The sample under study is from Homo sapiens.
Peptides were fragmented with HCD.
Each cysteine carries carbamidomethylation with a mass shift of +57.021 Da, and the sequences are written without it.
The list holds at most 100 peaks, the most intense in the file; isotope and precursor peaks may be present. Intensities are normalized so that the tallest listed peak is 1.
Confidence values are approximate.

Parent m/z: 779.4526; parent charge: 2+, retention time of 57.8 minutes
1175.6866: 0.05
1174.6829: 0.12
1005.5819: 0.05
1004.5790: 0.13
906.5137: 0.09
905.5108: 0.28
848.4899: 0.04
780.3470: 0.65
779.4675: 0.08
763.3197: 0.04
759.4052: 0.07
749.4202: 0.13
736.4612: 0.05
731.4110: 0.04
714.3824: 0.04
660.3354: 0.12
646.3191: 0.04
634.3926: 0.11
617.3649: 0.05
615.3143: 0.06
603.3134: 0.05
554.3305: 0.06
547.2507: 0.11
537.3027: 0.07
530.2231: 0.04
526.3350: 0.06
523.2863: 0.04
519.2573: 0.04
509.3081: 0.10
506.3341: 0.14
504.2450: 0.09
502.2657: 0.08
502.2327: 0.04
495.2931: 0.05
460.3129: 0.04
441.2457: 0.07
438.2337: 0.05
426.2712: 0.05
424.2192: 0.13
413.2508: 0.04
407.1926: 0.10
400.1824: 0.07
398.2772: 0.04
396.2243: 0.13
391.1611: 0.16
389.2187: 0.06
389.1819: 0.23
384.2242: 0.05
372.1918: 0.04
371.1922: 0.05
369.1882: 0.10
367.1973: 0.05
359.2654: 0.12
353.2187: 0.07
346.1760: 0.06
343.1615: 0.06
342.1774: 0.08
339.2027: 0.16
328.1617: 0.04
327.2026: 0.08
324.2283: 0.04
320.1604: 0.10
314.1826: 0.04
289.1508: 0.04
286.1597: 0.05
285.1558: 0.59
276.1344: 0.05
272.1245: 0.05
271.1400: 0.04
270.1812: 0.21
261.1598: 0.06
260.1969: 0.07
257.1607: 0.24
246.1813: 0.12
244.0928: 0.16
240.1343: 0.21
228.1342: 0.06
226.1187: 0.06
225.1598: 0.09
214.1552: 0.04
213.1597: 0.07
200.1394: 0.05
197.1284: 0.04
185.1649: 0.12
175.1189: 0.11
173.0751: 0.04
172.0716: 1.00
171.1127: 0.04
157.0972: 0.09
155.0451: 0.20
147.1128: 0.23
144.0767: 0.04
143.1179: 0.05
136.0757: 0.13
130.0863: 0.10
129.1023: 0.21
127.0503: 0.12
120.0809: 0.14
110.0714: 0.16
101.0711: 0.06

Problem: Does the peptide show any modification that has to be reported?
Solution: No, none to report.

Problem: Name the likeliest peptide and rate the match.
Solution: GNIVGLVGVDQFLVK, firm, 99%

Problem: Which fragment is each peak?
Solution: b2 at 172.0716 | b3 at 285.1558 | y8 at 905.5108 | a3 at 257.1607 | y1 at 147.1128 | y1-H2O at 129.1023 | internal IVG at 270.1812 | b2-NH3 at 155.0451 | internal DQF at 391.1611 | internal DQ at 244.0928 | imm. F at 120.0809 | y4 at 506.3341 | b5-NH3 at 424.2192 | y9 at 1004.5790 | y6 at 749.4202 | y2 at 246.1813 | internal IV-CO at 185.1649 | y11 at 1174.6829 | y3 at 359.2654 | y5 at 634.3926 | y1-NH3 at 130.0863 | internal DQFL at 504.2450 | y8 M+1 at 906.5137 | internal VG at 157.0972 | internal NIV at 327.2026 | b5 at 441.2457 | internal GVDQ at 400.1824 | b6-NH3 at 537.3027 | internal IV at 213.1597 | internal NI at 228.1342 | b6 at 554.3305 | imm. Q at 101.0711 | internal QFL at 389.2187 | internal FL at 261.1598 | internal VDQ at 343.1615 | a6 at 526.3350 | internal GVD at 272.1245 | y5-NH3 at 617.3649 | y11 M+1 at 1175.6866 | internal QF at 276.1344 | y9 M+1 at 1005.5819 | b4 at 384.2242 | internal NI-CO at 200.1394 | internal GL-CO at 143.1179 | internal VGVD at 371.1922 | b4-NH3 at 367.1973 | b3 M+1 at 286.1597 | internal GL at 171.1127 | a5 at 413.2508 | y7 at 848.4899 | b2 M+1 at 173.0751 | y6-H2O at 731.4110 | a2 at 144.0767

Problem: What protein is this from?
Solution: Elongation factor 2 (EEF2, P13639), residues 467 to 481.

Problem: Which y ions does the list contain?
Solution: y1, y2, y3, y4, y5, y6, y7, y8, y9 and y11.

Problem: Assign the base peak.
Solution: The ion b2 accounts for m/z 172.0716: the first 2 residues (GN), charge 1+.

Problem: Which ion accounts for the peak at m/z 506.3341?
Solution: m/z 506.3341 is due to y4, that is, the last 4 residues (FLVK), charge 1+.